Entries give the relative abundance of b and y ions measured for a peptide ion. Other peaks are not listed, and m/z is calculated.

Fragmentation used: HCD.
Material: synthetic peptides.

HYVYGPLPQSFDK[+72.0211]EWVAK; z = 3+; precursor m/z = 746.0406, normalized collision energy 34
(147.113,363) y1
(218.150,388) y2
(301.130,415) b2
(317.218,165) y3
(359.171,75) b6^2
(400.198,360) b3
(503.298,157) y4
(563.261,180) b4
(620.283,999) b5
(632.340,90) y5
(703.851,202) y11^2
(717.336,83) b6
(830.420,862) b7
(832.456,256) y6
(947.483,238) y7
(1094.552,227) y8
(1181.584,471) y9
(1309.642,62) y10
(1404.658,52) b12
(1406.695,169) y11

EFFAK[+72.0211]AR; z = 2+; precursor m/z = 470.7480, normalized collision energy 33
(175.119,563) y1
(246.156,284) y2
(259.158,42) y4^2
(277.118,77) b2
(332.692,43) y5^2
(446.272,533) y3
(517.309,999) y4
(664.378,895) y5
(811.446,28) y6

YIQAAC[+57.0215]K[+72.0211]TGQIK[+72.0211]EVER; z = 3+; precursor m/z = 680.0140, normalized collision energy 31
(175.119,785) y1
(277.155,295) b2
(304.162,260) y2
(366.698,136) y5^2
(403.230,361) y3
(405.213,262) b3
(423.240,159) y6^2
(476.250,190) b4
(532.273,475) y4
(533.255,24) b9^2
(547.287,98) b5
(666.362,21) y10^2
(732.389,999) y5
(781.896,15) y12^2
(845.473,664) y6
(867.940,22) b14^2
(907.434,6) b7
(937.986,27) y15^2
(973.531,98) y7
(1030.553,495) y8
(1065.503,38) b9
(1131.600,372) y9
(1331.717,105) y10

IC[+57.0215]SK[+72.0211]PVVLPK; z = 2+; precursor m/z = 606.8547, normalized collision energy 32
(147.113,242) y1
(244.166,999) y2
(326.723,9) y6^2
(357.250,333) y3
(379.199,6) b6^2
(426.781,25) y7^2
(456.318,124) y4
(470.297,60) y8^2
(652.439,808) y6
(852.555,205) y7
(939.587,725) y8

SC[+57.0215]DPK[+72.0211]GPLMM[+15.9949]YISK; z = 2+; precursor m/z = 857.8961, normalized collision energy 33
(147.113,221) y1
(234.145,419) y2
(347.229,104) y3
(499.756,26) y8^2
(510.292,136) y4
(628.325,52) y10^2
(657.328,161) y5
(676.851,539) y11^2
(717.287,90) b6
(734.365,34) y12^2
(788.368,141) y6
(998.505,394) y8
(1055.526,999) y9
(1255.642,175) y10
(1352.695,335) y11
(1467.722,94) y12

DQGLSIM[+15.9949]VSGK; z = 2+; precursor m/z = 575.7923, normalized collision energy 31
(147.113,999) y1
(244.093,486) b2
(291.166,78) y3
(301.114,215) b3
(390.235,124) y4
(537.270,183) y5
(650.354,172) y6
(737.386,234) y7
(850.470,124) y8
(860.418,17) b8
(907.492,354) y9

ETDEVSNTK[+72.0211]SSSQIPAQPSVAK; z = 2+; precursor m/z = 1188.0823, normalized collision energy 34
(147.113,79) y1
(218.150,88) y2
(346.124,80) b3
(404.250,89) y4
(475.167,127) b4
(501.303,705) y5
(797.452,999) y8
(910.536,125) y9
(1212.658,84) y12
(1299.690,179) y13

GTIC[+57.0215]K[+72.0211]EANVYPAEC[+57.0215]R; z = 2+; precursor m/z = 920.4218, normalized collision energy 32
(175.119,999) y1
(272.160,887) b3
(891.911,408) y14^2

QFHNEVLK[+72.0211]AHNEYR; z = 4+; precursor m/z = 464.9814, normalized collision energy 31
(175.119,750) y1
(328.643,37) b5^2
(338.182,999) y2
(359.667,183) y5^2
(378.177,32) b6^2
(395.186,313) y6^2
(413.193,25) b3
(426.219,103) b10^3
(467.225,244) y3
(495.244,888) y7^2
(527.930,181) y12^3
(551.786,836) y8^2
(581.268,587) y4
(656.279,38) b5
(665.841,8) y10^2
(718.327,321) y5
(722.863,23) y11^2
(755.347,36) b6
(789.364,554) y6
(791.392,54) y12^2
(868.431,12) b7
(989.480,99) y7
(1102.564,24) y8
(1201.632,28) y9